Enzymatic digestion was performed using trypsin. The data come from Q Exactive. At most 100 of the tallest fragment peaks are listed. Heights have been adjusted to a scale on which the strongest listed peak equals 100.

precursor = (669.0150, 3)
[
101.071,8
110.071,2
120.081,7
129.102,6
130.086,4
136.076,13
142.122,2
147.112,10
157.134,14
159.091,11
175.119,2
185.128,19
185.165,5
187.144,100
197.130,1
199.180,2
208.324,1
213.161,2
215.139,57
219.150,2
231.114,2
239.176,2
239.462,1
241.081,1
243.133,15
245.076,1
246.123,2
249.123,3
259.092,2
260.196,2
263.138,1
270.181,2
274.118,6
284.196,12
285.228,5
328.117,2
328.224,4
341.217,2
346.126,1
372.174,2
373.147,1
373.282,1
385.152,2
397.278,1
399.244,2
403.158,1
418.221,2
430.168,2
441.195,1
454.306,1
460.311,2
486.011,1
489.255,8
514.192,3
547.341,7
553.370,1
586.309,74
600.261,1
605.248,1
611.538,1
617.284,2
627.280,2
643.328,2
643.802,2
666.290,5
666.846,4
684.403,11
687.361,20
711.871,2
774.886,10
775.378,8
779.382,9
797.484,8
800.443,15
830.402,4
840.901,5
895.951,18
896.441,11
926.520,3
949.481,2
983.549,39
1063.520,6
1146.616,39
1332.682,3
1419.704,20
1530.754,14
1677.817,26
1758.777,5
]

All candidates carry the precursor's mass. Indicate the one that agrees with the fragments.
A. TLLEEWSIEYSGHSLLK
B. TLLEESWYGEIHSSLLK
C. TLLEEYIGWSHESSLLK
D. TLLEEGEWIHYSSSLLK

The answer is B. Matched b and y ions per candidate: 13 for A, 21 for B, 13 for C and 14 for D.

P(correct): 99%
Fragment assignments:
187.144 → y_3++
586.309 → b_5+
215.139 → b_2+
983.549 → y_9+
1146.616 → y_10+
1677.817 → y_14+
1419.704 → y_12+
895.951 → y_15++
243.133 → LE internal
1530.754 → y_13-H2O+
136.076 → Y immonium
159.091 → W immonium
684.403 → y_6+
774.886 → y_13++
147.112 → y_1+
797.484 → y_7+
547.341 → y_5+
129.102 → y_1-H2O+
274.118 → SW internal
830.402 → y_14-H2O++
130.086 → y_1-NH3+
666.846 → y_11++
328.224 → b_3+
1332.682 → y_11+
926.520 → y_8+
246.123 → SW-CO internal
259.092 → EE internal
372.174 → LEE internal
385.152 → ESW-H2O internal
110.071 → H immonium
260.196 → y_2+
460.311 → y_4+
399.244 → y_7++
373.282 → y_3+
241.081 → EE-H2O internal
403.158 → ESW internal
346.126 → EES internal
197.130 → b_2-H2O+
Probable second peptide in the scan: ALVIGVYADEEDKNDAGILTPAGWR [z=4] - y_1+ 175.119, b_2+ 185.128, b_3+ 284.196, b_4+ 397.278, y_3+ 418.221, y_4+ 489.255, b_6+ 553.370, y_7+ 800.443